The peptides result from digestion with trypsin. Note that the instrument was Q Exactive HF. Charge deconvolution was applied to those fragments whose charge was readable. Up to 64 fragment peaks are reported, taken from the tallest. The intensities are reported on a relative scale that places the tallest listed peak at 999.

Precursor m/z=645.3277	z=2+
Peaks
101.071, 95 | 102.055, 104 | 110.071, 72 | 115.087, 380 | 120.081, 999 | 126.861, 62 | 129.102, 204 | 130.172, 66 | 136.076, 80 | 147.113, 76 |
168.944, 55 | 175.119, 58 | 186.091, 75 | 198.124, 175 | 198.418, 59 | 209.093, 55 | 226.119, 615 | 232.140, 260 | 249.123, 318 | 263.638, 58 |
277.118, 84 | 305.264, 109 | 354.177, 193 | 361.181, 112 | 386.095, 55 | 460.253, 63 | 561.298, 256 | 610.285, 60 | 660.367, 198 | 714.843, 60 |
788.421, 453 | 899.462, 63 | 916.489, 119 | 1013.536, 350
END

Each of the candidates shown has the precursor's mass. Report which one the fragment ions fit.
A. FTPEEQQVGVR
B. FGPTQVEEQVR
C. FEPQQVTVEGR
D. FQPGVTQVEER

C, FEPQQVTVEGR.

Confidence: 99%
What each peak is: 101.071 imm. Q; 102.055 imm. E; 120.081 imm. F; 175.119 y_1; 198.124 internal PQ-CO; 226.119 internal PQ; 232.140 y_2; 249.123 a_2; 277.118 b_2; 354.177 internal PQQ; 361.181 y_3; 460.253 y_4; 561.298 y_5; 660.367 y_6; 788.421 y_7; 899.462 y_8-NH3; 916.489 y_8; 1013.536 y_9